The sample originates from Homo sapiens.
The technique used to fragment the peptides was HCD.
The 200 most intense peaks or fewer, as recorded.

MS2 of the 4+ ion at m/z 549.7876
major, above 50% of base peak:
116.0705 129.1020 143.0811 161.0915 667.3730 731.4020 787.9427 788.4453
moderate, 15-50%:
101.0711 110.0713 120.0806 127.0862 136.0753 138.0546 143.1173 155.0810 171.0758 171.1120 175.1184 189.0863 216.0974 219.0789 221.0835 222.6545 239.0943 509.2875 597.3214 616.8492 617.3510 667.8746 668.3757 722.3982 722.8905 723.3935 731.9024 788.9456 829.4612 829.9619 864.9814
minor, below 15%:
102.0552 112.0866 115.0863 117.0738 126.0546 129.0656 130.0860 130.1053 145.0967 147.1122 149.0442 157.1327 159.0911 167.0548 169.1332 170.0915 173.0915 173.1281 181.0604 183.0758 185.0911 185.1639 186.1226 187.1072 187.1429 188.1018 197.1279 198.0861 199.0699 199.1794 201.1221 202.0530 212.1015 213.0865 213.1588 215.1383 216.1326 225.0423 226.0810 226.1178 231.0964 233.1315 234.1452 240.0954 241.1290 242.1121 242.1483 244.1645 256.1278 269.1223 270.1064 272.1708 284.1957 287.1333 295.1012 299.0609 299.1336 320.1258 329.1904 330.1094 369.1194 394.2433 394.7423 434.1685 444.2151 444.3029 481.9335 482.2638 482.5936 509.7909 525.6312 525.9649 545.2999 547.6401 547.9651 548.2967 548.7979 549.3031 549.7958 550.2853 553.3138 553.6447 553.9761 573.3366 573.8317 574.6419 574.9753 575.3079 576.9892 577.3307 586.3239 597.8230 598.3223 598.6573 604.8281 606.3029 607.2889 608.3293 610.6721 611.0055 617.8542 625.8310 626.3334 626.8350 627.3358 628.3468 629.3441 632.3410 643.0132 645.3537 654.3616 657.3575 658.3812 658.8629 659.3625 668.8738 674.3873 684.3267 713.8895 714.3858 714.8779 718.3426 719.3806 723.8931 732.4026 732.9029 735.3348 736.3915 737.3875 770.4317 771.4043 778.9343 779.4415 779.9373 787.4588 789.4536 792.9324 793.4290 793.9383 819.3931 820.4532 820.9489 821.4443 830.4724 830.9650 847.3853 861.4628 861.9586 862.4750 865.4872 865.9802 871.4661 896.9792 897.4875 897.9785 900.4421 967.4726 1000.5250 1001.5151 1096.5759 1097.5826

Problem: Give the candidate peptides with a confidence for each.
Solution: STNTAM[Oxidation]IQTSKTEITELRR, 0.99

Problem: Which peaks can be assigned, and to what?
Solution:
* 175.12 = y1
* 444.30 = y3
* 222.65 = y3 2+
* 674.39 = y5
* 394.24 = y6 2+
* 509.29 = y8 2+
* 616.85 = y10 2+
* 667.37 = y11 2+
* 731.40 = y12 2+
* 787.94 = y13 2+
* 525.63 = y13 3+
* 861.46 = y14 2+
* 574.64 = y14 3+
* 896.98 = y15 2+
* 189.09 = b2
* 735.33 = b7
* 329.19 = y5-NH3 2+
* 658.86 = y11-NH3 2+
* 722.40 = y12-H2O 2+
* 722.89 = y12-NH3 2+
* 778.93 = y13-H2O 2+
* 829.46 = y14-CH4SO 2+
* 864.98 = y15-CH4SO 2+
* 171.08 = b2-H2O
* 900.44 = b9-CH4SO
* 161.09 = a2
* 269.12 = internal NTA-H2O
* 287.13 = internal NTA
* 320.13 = internal TAM[Oxidation]
* 434.17 = internal NTAM[Oxidation]
* 101.07 = Q immonium
* 102.06 = E immonium
* 112.09 = R-NH3 immonium
* 394.74 = y6 2+ 13C
* 509.79 = y8 2+ 13C
* 525.96 = y13 3+ 13C
* 574.98 = y14 3+ 13C
* 575.31 = y14 3+ 13C2
* 617.35 = y10 2+ 13C
* 617.85 = y10 2+ 13C2
* 659.36 = y11-NH3 2+ 13C
* 667.87 = y11 2+ 13C
* 668.38 = y11 2+ 13C2
* 668.87 = y11 2+ 13C3
* 723.39 = y12-NH3 2+ 13C
* 723.89 = y12-NH3 2+ 13C2
* 731.90 = y12 2+ 13C
* 732.40 = y12 2+ 13C2
* 732.90 = y12 2+ 13C3
* 788.45 = y13 2+ 13C
* 788.95 = y13 2+ 13C2
* 789.45 = y13 2+ 13C3
* 829.96 = y14-CH4SO 2+ 13C
* 861.96 = y14 2+ 13C
* 865.49 = y15-CH4SO 2+ 13C
* 897.49 = y15 2+ 13C